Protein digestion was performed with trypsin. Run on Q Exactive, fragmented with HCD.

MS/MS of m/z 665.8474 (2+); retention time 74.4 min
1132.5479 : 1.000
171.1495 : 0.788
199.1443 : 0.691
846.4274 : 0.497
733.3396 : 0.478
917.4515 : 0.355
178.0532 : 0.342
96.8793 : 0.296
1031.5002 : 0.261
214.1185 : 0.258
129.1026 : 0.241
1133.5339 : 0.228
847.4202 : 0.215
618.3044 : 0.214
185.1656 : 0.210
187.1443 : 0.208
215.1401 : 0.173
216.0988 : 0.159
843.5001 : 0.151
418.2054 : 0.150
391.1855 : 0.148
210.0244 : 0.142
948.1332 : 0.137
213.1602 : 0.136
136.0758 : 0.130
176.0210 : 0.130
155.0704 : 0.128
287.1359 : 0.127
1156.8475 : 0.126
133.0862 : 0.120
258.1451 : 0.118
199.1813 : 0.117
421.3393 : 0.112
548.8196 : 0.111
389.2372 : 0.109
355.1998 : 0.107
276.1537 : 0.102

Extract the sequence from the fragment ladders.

Given a precursor m/z of 665.8474 and a charge of 2+, the neutral mass equals 1329.680 Da.

y-ion ladder, read starting at the C-terminus, from H2O plus a proton (19.018):
y2 276.1537: +257.1359 = a gap that may be A + W, or E + K, or R + T (this step gives no order)
y3 391.1855: +115.0318 = D
y5 618.3044: +227.1189 = a gap that may be A + R, or L/I + N, or Q + V (this step gives no order)
y6 733.3396: +115.0352 = D
y7 846.4274: +113.0878 = L/I
y8 917.4515: +71.0241 = A
y9 1031.5002: +114.0487 = N
y10 1132.5479: +101.0477 = T
Going from the last y ion to the whole peptide (MH+): 198.14 = a mass that would fit V + V

From these steps alone: [gap 198.14]TNALD[gap 227.1189]D[gap 257.1359]. Any L could be I.

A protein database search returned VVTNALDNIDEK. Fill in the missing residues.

198.14: VV, 198.137 by calculation
227.1189: NI, 227.127 by calculation
257.1359: EK, 257.138 by calculation
Whole peptide: calculated 1329.678 Da, measured 1329.680.

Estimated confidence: very strong, 99%
Peaks accounted for: 129.1026: y1-H2O | 171.1495: a2 | 199.1443: b2 | 216.0988: int TN | 258.1451: y2-H2O | 276.1537: y2 | 287.1359: int TNA | 391.1855: y3 | 618.3044: y5 | 733.3396: y6 | 846.4274: y7 | 917.4515: y8 | 1031.5002: y9 | 1132.5479: y10